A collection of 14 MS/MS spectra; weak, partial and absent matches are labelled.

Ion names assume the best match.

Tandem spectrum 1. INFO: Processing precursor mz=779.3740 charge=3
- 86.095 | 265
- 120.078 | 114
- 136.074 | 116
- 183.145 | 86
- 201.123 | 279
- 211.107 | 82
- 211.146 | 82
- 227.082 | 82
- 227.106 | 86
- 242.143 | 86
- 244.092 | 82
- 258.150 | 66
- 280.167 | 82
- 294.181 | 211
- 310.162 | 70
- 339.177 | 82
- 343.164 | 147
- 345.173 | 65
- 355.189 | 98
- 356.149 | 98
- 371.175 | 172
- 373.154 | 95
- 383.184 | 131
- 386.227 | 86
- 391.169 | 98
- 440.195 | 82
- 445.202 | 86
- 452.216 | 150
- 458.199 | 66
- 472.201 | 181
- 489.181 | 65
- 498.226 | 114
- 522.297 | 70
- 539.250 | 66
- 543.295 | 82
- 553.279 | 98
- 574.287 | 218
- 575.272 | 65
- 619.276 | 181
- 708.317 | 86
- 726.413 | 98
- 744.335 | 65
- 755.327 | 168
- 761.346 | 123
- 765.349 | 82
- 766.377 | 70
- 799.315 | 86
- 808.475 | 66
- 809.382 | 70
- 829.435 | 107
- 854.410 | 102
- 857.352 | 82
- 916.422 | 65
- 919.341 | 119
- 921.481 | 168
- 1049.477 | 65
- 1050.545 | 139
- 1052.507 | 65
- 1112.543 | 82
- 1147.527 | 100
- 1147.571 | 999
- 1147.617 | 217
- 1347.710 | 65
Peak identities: 294.181 (y2), 522.297 (y4), 921.481 (y8), 1147.571 (y10), 574.287 (y10++), 343.164 (b3), 472.201 (b4), 619.276 (b5), 211.107 (b2-H2O), 201.123 (a2), 371.175 (PLC[+57.0215] internal), 498.226 (PEGVD internal), 86.095 (immonium L/I)
First choice: DINEFPLC[+57.0215]SLPEGVDQEVFK [very likely]
Mods: carbamidomethylation on C8; Formula: C104H158N24O35S; Precursor error: -1.7 ppm; Protein match: DNA polymerase iota (POLI, Q9UNA4)

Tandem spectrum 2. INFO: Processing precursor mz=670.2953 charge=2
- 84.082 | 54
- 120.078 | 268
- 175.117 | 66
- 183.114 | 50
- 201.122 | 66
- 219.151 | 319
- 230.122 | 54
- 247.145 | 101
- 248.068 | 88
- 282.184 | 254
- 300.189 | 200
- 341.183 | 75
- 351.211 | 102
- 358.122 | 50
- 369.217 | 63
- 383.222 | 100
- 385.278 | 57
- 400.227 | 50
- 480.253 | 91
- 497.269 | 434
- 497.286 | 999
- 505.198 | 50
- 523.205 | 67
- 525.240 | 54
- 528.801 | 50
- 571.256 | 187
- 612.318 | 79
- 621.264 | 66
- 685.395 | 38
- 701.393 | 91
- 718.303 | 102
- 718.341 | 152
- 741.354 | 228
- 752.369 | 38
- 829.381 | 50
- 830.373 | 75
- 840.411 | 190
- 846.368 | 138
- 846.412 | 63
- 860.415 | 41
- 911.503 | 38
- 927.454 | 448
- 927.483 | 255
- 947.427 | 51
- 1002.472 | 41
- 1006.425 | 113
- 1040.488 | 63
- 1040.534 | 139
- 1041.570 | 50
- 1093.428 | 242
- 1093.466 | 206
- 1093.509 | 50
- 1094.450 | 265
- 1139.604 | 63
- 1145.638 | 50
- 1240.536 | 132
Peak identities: 571.256 (y4), 846.368 (y6), 1006.425 (y7), 1093.428 (y8), 1240.536 (y9), 247.145 (b2), 219.151 (a2), 84.082 (immonium K-NH3), 120.078 (immonium F)
First choice: VFSC[+57.0215]QFC[+57.0215]TYK [near certain]
Mods: carbamidomethylation on C4 and carbamidomethylation on C7; Formula: C60H86N14O17S2; Precursor error: +1.8 ppm; Protein match: Zinc finger protein 462 (ZNF462, Q96JM2)

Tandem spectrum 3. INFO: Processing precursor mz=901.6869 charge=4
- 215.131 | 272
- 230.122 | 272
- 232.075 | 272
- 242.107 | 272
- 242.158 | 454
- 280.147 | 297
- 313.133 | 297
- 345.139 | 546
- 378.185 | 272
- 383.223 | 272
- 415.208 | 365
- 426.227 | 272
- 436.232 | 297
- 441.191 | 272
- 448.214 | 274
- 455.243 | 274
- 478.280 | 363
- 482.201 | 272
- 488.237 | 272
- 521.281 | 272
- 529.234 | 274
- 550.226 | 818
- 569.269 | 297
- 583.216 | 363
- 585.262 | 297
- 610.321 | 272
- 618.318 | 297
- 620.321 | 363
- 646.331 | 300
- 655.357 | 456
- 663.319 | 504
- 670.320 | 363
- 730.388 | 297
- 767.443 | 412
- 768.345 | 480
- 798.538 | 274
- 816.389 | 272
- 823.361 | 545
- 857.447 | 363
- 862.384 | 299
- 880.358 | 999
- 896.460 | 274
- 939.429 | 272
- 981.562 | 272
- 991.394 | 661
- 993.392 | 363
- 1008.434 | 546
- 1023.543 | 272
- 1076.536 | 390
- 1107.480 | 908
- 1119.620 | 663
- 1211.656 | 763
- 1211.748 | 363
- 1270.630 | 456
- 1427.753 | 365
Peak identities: 378.185 (y3), 550.226 (y5), 663.319 (y6), 823.361 (y7), 880.358 (y8), 1008.434 (y9), 1427.753 (b13), 991.394 (y9-NH3), 569.269 (b5-NH3), 896.460 (b8-H2O), 1076.536 (b20-NH3++)
First choice: LQTENLQSLTEGLLGATHDFQSIVQGC[+57.0215]LGDC[+57.0215]AK [toss-up]

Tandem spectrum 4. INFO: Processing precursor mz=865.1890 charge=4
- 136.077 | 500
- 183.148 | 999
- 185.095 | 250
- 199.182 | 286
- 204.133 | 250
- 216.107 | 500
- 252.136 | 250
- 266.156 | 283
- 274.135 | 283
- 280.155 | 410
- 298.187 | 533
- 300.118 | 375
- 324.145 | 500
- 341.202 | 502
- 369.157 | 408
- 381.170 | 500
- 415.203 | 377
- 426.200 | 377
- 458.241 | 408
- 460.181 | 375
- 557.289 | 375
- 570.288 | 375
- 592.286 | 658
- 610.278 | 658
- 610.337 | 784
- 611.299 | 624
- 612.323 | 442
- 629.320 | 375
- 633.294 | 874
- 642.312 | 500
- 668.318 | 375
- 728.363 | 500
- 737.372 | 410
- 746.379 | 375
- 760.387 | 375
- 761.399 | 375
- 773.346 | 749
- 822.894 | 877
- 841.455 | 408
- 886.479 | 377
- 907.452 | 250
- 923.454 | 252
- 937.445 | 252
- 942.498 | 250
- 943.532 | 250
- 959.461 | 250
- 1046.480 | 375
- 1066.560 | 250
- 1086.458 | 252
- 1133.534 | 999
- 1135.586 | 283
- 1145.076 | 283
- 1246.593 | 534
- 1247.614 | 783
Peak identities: 204.133 (y2), 1046.480 (y9), 1246.593 (y11), 822.894 (y15++), 942.498 (y27+++), 633.294 (b6), 746.379 (b7), 592.286 (y6-H2O), 728.363 (b7-H2O), 841.455 (b8-H2O), 300.118 (SPD internal), 136.077 (immonium Y)
First choice: VTTAMELITPISAGDLLSPDSVLSC[+57.0215]LYPGDHGK [toss-up]

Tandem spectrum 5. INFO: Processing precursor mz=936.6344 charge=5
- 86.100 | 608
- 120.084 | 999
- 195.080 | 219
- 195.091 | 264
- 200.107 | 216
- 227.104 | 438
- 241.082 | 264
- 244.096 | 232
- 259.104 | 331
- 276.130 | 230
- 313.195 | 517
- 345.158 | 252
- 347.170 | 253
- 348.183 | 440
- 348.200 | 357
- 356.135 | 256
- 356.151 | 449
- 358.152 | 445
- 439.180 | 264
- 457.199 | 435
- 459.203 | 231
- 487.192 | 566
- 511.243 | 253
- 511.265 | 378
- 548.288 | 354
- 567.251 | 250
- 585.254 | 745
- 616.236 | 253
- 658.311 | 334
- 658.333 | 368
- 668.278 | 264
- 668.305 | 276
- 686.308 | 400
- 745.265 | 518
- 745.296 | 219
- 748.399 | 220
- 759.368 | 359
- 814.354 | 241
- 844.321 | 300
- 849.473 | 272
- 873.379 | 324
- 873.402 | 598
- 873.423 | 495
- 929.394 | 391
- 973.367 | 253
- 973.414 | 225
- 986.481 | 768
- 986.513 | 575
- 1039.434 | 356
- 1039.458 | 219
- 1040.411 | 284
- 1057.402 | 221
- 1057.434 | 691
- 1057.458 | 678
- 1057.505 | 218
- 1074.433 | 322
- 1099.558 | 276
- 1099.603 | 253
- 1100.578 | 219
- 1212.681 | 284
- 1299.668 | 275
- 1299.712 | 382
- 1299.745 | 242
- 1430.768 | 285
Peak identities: 348.183 (y3), 511.243 (y4), 658.311 (y5), 759.368 (y6), 873.402 (y7), 986.481 (y8), 1099.558 (y9), 1212.681 (y10), 1299.712 (y11), 227.104 (b2), 356.151 (b3), 457.199 (b4), 585.254 (b5), 686.308 (b6), 814.354 (b7), 929.394 (b8), 1057.434 (b9), 439.180 (b4-H2O), 567.251 (b5-H2O), 668.278 (b6-H2O), 1039.434 (b9-H2O), 1040.411 (b9-NH3), 347.170 (AFQ internal)
First choice: PEETQTQDQPMEEEEVETFAFQAEIAQLMSLIINTFYSNK [very likely]
Mods: none; Formula: C205H312N48O73S2; Precursor error: -5.6 ppm

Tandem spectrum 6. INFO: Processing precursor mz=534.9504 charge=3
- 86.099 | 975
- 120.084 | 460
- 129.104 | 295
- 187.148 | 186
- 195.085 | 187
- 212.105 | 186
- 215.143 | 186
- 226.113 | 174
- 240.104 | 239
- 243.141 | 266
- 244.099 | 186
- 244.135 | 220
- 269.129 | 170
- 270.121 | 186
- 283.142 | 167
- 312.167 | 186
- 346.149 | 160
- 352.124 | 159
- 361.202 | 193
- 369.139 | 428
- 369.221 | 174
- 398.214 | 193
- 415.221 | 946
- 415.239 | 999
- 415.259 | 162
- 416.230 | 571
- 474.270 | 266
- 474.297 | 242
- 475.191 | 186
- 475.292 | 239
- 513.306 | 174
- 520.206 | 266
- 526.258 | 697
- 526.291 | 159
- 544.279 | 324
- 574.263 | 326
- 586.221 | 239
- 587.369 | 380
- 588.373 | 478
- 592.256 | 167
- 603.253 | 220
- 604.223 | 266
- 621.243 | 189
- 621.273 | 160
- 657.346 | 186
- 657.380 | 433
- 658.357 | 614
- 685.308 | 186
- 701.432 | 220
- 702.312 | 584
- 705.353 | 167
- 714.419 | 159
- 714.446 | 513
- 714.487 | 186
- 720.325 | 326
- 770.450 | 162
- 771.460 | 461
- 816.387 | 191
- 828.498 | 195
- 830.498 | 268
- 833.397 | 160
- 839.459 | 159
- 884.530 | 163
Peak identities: 415.239 (y4), 544.279 (y5), 657.346 (y6), 770.450 (y7), 520.206 (b4), 621.243 (b5), 720.325 (b6), 833.397 (b7), 129.104 (y1-H2O), 244.135 (y2-NH3), 526.258 (y5-H2O), 603.253 (b5-H2O), 604.223 (b5-NH3), 702.312 (b6-H2O), 816.387 (b7-NH3), 86.099 (immonium L/I), 120.084 (immonium F)
First choice: QDFETVLLLEPGNK [very likely]
Mods: none; Formula: C72H115N17O24; Precursor error: -0.4 ppm; Protein match: RNA polymerase II-associated protein 3 (RPAP3, Q9H6T3)

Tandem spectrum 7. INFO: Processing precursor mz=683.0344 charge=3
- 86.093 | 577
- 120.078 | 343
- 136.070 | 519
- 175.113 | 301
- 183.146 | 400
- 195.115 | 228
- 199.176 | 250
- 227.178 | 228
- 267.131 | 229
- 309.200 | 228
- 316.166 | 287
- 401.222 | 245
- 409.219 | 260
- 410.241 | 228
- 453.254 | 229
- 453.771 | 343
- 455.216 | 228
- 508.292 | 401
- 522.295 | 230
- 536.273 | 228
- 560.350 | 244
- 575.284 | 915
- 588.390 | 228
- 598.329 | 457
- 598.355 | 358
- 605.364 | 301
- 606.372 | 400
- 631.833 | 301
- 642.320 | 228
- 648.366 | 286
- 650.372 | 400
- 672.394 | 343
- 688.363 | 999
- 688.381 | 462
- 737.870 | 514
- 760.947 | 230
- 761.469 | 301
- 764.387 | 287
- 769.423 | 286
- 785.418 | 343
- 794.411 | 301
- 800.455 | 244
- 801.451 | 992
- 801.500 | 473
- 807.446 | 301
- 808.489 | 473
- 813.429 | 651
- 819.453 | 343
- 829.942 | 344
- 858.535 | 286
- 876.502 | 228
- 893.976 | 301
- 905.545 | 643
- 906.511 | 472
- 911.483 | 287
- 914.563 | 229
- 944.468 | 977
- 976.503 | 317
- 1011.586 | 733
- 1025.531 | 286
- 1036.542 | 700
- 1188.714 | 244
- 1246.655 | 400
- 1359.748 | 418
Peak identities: 575.284 (y5), 688.363 (y6), 801.451 (y7), 401.222 (y7++), 1011.586 (y9), 672.394 (b5), 819.453 (b6), 1246.655 (b10), 1359.748 (b11), 794.411 (b13++), 785.418 (b13-H2O++), 120.078 (immonium F)
First choice: KLMWLFGC[+57.0215]PLLLDDVAR [very likely]
Mods: carbamidomethylation on C8; Formula: C95H151N23O23S2; Precursor error: +0.9 ppm; Protein match: Phosphoribosylformylglycinamidine synthase (PFAS, O15067)

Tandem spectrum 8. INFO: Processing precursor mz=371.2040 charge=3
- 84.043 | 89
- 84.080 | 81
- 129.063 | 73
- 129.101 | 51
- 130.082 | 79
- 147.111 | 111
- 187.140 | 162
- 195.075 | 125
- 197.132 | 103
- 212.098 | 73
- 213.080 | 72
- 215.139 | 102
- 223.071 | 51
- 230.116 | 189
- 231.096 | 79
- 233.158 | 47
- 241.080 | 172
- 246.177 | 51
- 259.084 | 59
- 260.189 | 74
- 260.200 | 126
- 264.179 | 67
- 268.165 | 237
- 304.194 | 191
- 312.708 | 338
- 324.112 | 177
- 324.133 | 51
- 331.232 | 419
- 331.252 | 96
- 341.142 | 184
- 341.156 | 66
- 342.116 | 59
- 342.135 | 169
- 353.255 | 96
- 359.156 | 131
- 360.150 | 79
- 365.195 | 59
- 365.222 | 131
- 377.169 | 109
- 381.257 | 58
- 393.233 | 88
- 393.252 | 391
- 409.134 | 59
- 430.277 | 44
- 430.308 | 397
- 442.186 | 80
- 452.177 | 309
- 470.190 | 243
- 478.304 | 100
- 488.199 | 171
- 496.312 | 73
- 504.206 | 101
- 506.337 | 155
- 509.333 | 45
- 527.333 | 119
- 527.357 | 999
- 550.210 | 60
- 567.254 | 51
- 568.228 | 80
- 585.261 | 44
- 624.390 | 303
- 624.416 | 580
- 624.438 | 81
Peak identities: 147.111 (y1), 260.200 (y2), 331.232 (y3), 430.308 (y4), 527.357 (y5), 264.179 (y5++), 624.416 (y6), 312.708 (y6++), 488.199 (b4), 585.261 (b5), 129.101 (y1-H2O), 304.194 (y6-NH3++), 241.080 (b2-H2O), 342.135 (b3-H2O), 470.190 (b4-H2O), 568.228 (b5-NH3), 231.096 (a2), 365.195 (p-H2O+++), 230.116 (TQ internal), 268.165 (PVA internal), 359.156 (ETQ internal), 365.222 (PPVA internal), 478.304 (PPVAL internal), 84.080 (immonium K-NH3)
First choice: EETQPPVALK [near certain]
Mods: none; Formula: C49H82N12O17; Precursor error: -1.7 ppm; Protein match: SERPINE1 mRNA-binding protein 1 (SERBP1, Q8NC51)

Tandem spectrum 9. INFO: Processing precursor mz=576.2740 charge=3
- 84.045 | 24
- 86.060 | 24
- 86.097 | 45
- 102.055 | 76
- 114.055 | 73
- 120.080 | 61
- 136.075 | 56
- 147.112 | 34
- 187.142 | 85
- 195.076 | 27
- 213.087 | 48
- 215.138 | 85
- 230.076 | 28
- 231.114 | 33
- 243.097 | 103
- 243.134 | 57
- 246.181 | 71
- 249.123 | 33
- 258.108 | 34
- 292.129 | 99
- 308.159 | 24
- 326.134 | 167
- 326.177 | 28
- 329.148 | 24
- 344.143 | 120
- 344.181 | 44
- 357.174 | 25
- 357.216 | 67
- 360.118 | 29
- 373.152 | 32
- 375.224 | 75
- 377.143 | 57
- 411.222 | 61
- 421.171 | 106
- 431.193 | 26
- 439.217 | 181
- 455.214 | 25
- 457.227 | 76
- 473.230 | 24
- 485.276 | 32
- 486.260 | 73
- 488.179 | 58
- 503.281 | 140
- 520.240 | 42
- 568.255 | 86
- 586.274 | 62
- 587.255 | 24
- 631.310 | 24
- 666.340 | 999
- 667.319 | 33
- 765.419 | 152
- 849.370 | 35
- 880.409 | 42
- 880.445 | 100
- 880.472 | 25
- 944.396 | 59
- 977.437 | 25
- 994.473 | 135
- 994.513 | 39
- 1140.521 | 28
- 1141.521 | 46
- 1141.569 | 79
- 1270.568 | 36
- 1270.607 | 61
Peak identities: 147.112 (y1), 246.181 (y2), 375.224 (y3), 503.281 (y4), 666.340 (y5), 765.419 (y6), 880.445 (y7), 994.473 (y8), 1141.569 (y9), 1270.607 (y10), 114.055 (b1), 243.097 (b2), 344.143 (b3), 457.227 (b4), 586.274 (b5), 357.216 (y3-H2O), 485.276 (y4-H2O), 486.260 (y4-NH3), 326.134 (b3-H2O), 439.217 (b4-H2O), 568.255 (b5-H2O), 944.396 (b8-H2O), 86.060 (a1), 187.142 (TL-CO internal), 215.138 (TL internal), 230.076 (ND internal), 243.134 (LE internal), 258.108 (QE internal), 292.129 (YQ internal), 329.148 (NDV internal), 344.181 (ETL internal), 357.174 (QEV internal), 377.143 (FND internal), 421.171 (YQE internal), 520.240 (VYQE internal), 84.045 (immonium E-H2O), 86.097 (immonium L/I), 102.055 (immonium E), 120.080 (immonium F), 136.075 (immonium Y)
First choice: [+42.0106]-AETLEFNDVYQEVK [near certain]
Mods: acetylation on the N-terminus; Formula: C77H115N17O28; Precursor error: -5.5 ppm; Protein match: FACT complex subunit SSRP1 (SSRP1, Q08945)

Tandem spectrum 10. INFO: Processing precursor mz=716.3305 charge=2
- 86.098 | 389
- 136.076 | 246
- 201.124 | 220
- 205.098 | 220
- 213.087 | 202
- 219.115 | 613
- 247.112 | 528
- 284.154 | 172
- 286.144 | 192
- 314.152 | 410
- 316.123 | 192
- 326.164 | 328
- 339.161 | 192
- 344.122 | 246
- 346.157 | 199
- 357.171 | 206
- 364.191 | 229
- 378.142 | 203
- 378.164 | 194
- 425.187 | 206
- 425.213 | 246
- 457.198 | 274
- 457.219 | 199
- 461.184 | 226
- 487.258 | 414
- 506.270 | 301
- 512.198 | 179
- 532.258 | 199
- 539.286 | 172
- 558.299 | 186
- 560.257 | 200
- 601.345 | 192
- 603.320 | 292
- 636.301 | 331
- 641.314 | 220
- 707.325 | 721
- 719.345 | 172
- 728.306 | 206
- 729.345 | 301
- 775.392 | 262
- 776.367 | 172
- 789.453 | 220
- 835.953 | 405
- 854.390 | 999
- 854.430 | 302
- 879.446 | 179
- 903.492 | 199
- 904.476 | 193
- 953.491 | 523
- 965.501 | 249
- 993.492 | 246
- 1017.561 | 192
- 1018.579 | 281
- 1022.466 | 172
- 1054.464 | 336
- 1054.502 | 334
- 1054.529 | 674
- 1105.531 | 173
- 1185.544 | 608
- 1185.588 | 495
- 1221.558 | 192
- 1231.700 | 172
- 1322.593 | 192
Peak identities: 636.301 (y5), 707.325 (y6), 854.390 (y7), 1054.529 (y9), 1185.544 (y10), 247.112 (b2), 346.157 (y3-NH3), 314.152 (b3-CH4SO), 461.184 (b4-H2O), 560.257 (b5-H2O), 219.115 (a2), 86.098 (immonium L/I)
First choice: M[+15.9949]VMTVFAC[+57.0215]LMGR [very likely]
Mods: oxidation on M1 and carbamidomethylation on C8; Formula: C60H102N16O16S4; Precursor error: -5.5 ppm; Protein match: Plastin-3 (PLS3, P13797)

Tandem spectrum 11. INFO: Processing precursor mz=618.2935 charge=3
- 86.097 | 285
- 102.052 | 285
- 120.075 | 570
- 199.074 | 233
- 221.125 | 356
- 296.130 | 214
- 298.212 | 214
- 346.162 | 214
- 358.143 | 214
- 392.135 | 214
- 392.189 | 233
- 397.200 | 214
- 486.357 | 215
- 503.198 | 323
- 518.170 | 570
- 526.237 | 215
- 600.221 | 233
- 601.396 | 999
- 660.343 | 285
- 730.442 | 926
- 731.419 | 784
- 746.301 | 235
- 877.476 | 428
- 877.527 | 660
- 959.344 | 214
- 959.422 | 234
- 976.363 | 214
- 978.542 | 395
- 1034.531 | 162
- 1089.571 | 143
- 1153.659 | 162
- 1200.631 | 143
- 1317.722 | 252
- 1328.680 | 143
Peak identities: 486.357 (y4), 601.396 (y5), 730.442 (y6), 978.542 (y8), 518.170 (b4), 976.363 (b8), 1089.571 (y9-H2O), 959.344 (b8-NH3), 86.097 (immonium L/I)
First choice: NENC[+57.0215]VEETFEDLLLK [very likely]
Mods: carbamidomethylation on C4; Formula: C79H125N19O30S; Precursor error: +1.4 ppm; Protein match: Zinc finger C3H1 domain-containing protein (ZFC3H1, O60293)

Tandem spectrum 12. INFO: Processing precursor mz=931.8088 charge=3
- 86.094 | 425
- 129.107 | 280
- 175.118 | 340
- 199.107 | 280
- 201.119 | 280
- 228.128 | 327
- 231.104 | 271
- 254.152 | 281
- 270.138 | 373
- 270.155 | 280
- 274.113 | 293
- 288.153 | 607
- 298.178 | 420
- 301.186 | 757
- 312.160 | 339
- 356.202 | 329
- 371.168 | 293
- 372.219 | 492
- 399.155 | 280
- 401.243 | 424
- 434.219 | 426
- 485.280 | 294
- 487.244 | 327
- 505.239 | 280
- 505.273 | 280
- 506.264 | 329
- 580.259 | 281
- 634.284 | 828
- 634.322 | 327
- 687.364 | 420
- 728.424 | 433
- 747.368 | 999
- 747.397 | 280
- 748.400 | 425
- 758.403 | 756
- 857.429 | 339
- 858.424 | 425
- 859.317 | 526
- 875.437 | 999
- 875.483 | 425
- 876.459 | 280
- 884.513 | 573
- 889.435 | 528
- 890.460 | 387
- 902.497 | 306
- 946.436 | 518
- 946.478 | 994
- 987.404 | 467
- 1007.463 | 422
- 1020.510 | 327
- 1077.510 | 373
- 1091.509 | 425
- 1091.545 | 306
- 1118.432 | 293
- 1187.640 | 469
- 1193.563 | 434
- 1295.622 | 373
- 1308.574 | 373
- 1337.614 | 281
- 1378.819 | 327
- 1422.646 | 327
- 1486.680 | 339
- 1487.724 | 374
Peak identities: 301.186 (y3), 372.219 (y4), 487.244 (y5), 687.364 (y7), 758.403 (y8), 889.435 (y9), 1091.509 (y11), 1295.622 (y13), 298.178 (b3), 1187.640 (b12), 86.094 (immonium L/I)
First choice: VPTPLPSIHSASPTLGFAMMASLDAPGK [very likely]
Mods: none; Formula: C125H201N31O37S2; Precursor error: -7.0 ppm; Protein match: Sal-like protein 4 (SALL4, Q9UJQ4)

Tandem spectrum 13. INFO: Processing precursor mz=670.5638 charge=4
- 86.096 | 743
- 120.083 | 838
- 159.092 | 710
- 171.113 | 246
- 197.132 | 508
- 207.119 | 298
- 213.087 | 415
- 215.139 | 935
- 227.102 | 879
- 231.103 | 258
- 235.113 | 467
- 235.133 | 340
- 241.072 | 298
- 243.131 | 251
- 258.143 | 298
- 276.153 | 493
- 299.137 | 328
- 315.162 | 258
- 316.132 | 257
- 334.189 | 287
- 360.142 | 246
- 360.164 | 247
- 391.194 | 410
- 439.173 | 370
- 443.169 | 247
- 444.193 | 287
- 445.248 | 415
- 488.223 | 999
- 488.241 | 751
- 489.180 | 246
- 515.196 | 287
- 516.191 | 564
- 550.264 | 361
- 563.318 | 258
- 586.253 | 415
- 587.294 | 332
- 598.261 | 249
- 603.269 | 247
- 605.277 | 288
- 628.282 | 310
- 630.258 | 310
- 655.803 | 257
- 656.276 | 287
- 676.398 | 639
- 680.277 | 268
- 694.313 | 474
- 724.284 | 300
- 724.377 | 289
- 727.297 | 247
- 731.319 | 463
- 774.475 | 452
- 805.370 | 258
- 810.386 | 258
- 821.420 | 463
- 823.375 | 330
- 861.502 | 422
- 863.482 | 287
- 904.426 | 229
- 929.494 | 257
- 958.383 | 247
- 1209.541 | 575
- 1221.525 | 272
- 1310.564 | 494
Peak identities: 276.153 (y2), 488.241 (y4), 587.294 (y5), 821.420 (y7), 1209.541 (y11), 605.277 (y11++), 1310.564 (y12), 655.803 (y12++), 805.370 (y14++), 243.131 (b2), 598.261 (b5), 258.143 (y2-H2O), 215.139 (a2), 86.096 (immonium L/I), 120.083 (immonium F), 159.092 (immonium W)
First choice: EIEPEPDFILWTGDDTPHVPDEK [very likely]
Mods: none; Formula: C121H175N27O42; Precursor error: -4.7 ppm; Protein match: Acid sphingomyelinase-like phosphodiesterase 3b (SMPDL3B, Q92485)

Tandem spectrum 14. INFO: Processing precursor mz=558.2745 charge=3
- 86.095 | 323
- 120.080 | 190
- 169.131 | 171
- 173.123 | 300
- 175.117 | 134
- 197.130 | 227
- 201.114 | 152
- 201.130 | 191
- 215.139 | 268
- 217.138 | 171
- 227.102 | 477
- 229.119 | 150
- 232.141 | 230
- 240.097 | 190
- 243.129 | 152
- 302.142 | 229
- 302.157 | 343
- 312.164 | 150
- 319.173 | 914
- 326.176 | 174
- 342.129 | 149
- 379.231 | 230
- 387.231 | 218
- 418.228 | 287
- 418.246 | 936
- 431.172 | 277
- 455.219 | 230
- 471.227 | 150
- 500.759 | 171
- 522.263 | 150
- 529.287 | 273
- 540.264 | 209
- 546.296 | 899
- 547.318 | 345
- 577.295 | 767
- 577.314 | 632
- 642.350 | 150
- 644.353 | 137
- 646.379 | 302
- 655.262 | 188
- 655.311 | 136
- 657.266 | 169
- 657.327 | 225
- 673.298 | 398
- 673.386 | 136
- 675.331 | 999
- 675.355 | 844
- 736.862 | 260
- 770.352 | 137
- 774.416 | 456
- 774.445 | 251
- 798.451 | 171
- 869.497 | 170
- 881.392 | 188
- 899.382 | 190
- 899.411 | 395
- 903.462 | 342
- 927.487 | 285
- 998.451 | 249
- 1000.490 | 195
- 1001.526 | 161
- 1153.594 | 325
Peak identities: 175.117 (y1), 232.141 (y2), 319.173 (y3), 418.246 (y4), 546.296 (y5), 675.331 (y6), 774.416 (y7), 903.462 (y8), 1000.490 (y9), 500.759 (y9++), 673.298 (b6), 770.352 (b7), 899.411 (b8), 998.451 (b9), 302.142 (y3-NH3), 201.114 (y4-NH3++), 657.327 (y6-H2O), 540.264 (b5-H2O), 881.392 (b8-H2O), 215.139 (a2), 227.102 (PE internal), 229.119 (LD internal), 342.129 (DPE internal), 86.095 (immonium L/I)
First choice: ELSLDDPEVEQVSGR [near certain]
Mods: none; Formula: C69H113N19O29; Precursor error: +3.9 ppm; Protein match: Alanyl-tRNA editing protein Aarsd1 (AARSD1, Q9BTE6)

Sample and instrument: The sample analysed here came from Homo sapiens. Tryptic peptides from 4 µg cell lysate, injected onto 2 m monolithic silica C18 capillary column (100 µm i.d.), 8 h gradient at 500 nL/min, TripleTOF 5600. Proteolytic enzyme: trypsin. Data acquired on TripleTOF 5600.